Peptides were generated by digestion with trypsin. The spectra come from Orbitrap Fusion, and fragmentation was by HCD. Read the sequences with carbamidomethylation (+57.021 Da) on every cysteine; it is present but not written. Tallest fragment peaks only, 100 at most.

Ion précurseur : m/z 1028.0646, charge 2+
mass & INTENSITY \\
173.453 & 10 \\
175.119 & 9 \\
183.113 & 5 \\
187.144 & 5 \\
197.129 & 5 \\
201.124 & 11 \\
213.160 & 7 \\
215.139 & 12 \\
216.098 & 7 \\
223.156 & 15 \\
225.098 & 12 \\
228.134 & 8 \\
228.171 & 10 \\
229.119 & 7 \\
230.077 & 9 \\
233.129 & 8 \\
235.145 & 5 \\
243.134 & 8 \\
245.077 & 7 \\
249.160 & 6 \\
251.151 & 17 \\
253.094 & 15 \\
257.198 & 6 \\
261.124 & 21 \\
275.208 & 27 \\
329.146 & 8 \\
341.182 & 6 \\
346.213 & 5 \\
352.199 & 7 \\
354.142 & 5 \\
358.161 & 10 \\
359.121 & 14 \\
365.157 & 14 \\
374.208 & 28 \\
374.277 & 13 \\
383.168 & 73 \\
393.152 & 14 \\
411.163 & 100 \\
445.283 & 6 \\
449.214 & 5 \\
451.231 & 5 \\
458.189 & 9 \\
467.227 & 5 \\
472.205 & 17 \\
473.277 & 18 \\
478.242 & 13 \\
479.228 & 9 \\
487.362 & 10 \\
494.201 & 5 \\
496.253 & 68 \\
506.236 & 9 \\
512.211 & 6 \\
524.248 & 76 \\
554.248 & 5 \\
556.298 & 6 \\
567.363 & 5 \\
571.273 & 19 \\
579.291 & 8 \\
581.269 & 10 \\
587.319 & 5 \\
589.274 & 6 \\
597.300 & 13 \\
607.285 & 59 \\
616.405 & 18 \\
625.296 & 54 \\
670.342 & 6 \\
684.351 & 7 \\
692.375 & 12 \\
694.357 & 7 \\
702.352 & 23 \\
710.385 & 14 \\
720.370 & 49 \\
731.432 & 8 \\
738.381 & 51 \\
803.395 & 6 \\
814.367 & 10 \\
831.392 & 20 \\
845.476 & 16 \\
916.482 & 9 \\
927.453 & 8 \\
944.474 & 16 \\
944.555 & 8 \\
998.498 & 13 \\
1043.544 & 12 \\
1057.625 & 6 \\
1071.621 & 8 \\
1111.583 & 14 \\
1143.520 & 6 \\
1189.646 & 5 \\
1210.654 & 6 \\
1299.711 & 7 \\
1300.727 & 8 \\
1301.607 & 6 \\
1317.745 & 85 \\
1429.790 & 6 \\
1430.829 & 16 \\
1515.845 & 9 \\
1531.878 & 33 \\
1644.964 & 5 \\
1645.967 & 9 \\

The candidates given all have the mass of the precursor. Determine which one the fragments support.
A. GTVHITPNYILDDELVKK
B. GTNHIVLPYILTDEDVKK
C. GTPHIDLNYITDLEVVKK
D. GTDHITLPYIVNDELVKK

GTDHITLPYIVNDELVKK, candidate D.

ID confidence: near certain
Peak assignments: y2 (275.208), y3 (374.277), y4 (487.362), y5 (616.405), y6 (731.432), y7 (845.476), y9 (1057.625), y11 (1317.745), y12 (1430.829), y13 (1531.878), y14 (1644.964), b4 (411.163), b5 (524.248), b6 (625.296), b7 (738.381), b9 (998.498), b10 (1111.583), b10++ (556.298), b11 (1210.654), b13++ (720.370), y2-H2O (257.198), y11-NH3 (1300.727), b4-H2O (393.152), b5-H2O (506.236), b6-H2O (607.285), a4 (383.168), a5 (496.253), a6 (597.300), a7 (710.385), internal IT-CO (187.144), internal IT-H2O (197.129), internal IV (213.160), internal IT (215.139), internal HI-CO (223.156), internal DH-CO (225.098), internal VK (228.171), internal ND (230.077), internal PY-CO (233.129), internal EL (243.134), internal DE (245.077), internal HI (251.151), internal DH (253.094), internal PY (261.124), internal VND (329.146), internal HIT (352.199), internal TDH (354.142), internal DEL (358.161), internal NDE (359.121), internal LPY (374.208), internal VNDE (458.189), internal TDHI (467.227), internal NDEL (472.205), internal PYIV (473.277), internal PYIVN (587.319), internal PYIVND (702.352), y14 M+1 (1645.967)